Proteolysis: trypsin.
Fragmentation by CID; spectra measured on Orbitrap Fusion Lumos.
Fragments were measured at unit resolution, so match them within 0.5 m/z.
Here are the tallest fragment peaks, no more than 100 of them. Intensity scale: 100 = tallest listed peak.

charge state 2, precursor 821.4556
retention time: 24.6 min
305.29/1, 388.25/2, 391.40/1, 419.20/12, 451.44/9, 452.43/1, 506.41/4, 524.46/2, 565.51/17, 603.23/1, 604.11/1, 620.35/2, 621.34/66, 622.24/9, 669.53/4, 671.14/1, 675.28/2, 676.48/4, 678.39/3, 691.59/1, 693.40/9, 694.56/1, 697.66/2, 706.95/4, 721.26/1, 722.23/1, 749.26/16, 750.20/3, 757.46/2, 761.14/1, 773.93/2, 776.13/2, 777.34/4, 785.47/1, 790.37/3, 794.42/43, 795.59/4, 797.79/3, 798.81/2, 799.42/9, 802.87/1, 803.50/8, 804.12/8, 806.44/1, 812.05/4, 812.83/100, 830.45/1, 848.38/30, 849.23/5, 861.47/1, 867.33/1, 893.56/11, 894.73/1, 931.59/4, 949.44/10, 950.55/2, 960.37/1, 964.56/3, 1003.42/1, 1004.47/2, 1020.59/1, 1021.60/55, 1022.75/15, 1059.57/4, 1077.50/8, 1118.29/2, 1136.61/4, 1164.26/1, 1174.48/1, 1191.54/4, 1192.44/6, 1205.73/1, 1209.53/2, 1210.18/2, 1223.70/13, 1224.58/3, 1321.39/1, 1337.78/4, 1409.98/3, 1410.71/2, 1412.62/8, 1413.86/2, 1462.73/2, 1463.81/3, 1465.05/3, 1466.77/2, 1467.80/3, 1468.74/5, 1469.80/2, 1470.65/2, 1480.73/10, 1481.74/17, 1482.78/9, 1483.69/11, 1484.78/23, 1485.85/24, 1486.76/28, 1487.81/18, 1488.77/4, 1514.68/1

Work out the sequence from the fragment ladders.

The 2+ precursor ion, m/z 821.4556, has neutral mass 1640.897 Da.

We read the y series from the C-terminus, starting from water plus a proton (19.018):
y1 451.44: +432.42 = K(+304.21)
y2 565.51: +114.07 = N
y3 693.40: +127.89 = Q
y4 794.42: +101.02 = T
y5 893.56: +99.14 = V
y6 964.56: +71.00 = A
y7 1021.60: +57.04 = G
y8 1136.61: +115.01 = D
y9 1223.70: +87.09 = S
Last y ion to whole peptide (MH+): 418.20 = N with the terminal +304.21

From a start of one proton (1.007), the b ions read from the N-terminal end:
b1 419.20: +418.19 = N with the terminal +304.21
b2 506.41: +87.21 = S
b3 621.34: +114.93 = D
b4 678.39: +57.05 = G
b5 749.26: +70.87 = A
b6 848.38: +99.12 = V
b7 949.44: +101.06 = T
b8 1077.50: +128.06 = Q
b9 1191.54: +114.04 = N
End of the b ladder to MH+ - H2O: 432.35 = K(+304.21)

The sequence assigned to this spectrum is [TMTpro]-NSDGAVTQNK[TMTpro], and its computed mass is 1640.898 Da.

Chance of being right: 0.99
Marked peaks: 419.20 (b1); 451.44 (y1); 452.43 (y1 iso1); 506.41 (b2); 565.51 (y2); 621.34 (b3); 622.24 (b3 iso1); 678.39 (b4); 693.40 (y3); 694.56 (y3 iso1); 749.26 (b5); 750.20 (b5 iso1); 777.34 (y4-17); 794.42 (y4); 795.59 (y4 iso1); 812.83 (prec-18^2+); 848.38 (b6); 849.23 (b6 iso1); 893.56 (y5); 894.73 (y5 iso1); 931.59 (b7-18); 949.44 (b7); 950.55 (b7 iso1); 964.56 (y6); 1004.47 (y7-17); 1021.60 (y7); 1022.75 (y7 iso1); 1059.57 (b8-18); 1077.50 (b8); 1136.61 (y8); 1191.54 (b9); 1223.70 (y9); 1224.58 (y9 iso1)